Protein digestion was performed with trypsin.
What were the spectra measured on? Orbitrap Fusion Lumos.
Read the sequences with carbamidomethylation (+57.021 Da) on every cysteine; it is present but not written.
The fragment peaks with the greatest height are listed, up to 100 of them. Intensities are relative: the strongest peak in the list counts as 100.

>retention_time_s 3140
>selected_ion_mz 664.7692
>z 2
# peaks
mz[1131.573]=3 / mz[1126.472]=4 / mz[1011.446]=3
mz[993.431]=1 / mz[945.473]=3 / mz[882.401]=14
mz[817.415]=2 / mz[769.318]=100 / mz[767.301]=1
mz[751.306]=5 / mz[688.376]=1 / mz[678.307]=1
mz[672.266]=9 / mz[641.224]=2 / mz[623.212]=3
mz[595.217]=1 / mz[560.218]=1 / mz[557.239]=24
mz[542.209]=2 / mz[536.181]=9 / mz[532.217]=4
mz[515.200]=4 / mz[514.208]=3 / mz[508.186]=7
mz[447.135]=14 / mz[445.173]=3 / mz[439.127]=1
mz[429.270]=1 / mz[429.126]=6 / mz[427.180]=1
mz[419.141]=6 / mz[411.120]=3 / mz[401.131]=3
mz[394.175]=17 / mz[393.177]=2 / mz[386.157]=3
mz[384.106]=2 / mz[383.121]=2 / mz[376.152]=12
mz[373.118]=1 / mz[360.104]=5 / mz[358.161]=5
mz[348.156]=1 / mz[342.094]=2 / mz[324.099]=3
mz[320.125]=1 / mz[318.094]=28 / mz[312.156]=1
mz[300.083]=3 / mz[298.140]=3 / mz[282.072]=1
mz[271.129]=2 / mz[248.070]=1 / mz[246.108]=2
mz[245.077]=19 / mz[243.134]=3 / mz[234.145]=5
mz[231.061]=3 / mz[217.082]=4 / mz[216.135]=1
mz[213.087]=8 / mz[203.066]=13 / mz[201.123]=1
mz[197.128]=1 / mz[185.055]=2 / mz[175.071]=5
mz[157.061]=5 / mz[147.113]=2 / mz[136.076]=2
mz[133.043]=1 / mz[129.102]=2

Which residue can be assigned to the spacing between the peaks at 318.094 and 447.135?
The gap is 129.041, which matches glutamate (E), residue mass 129.043.

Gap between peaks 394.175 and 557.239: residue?
The residue mass of tyrosine (Y) is 163.063, which matches the gap of 163.064.

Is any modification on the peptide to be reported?
Nope.

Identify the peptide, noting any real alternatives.
- SDDELPDYCSK	almost certain, 99%

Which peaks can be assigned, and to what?
769.32 → y6
318.09 → b3
557.24 → y4
245.08 → int(DE)
394.18 → y3
447.14 → b4
882.40 → y7
203.07 → b2
376.15 → int(PDY)
536.18 → int(PDYC)
672.27 → y5
213.09 → int(PD)
419.14 → a4
429.13 → b4-H2O
175.07 → a2
234.15 → y2
751.31 → y6-H2O
360.10 → int(DDE)
358.16 → int(DEL)
1126.47 → y9
217.08 → int(DE-CO)
300.08 → b3-H2O
243.13 → int(EL)
623.21 → int(PDYCS)
231.06 → int(DD)
1011.45 → y8
324.10 → int(YC)
185.06 → b2-H2O
129.10 → y1-H2O
147.11 → y1
136.08 → imm(Y)
342.09 → int(DDE-H2O)
542.21 → b5-H2O
560.22 → b5
439.13 → int(DYC)
993.43 → y8-H2O
133.04 → imm(C(cam))
216.14 → y2-H2O
248.07 → int(CS)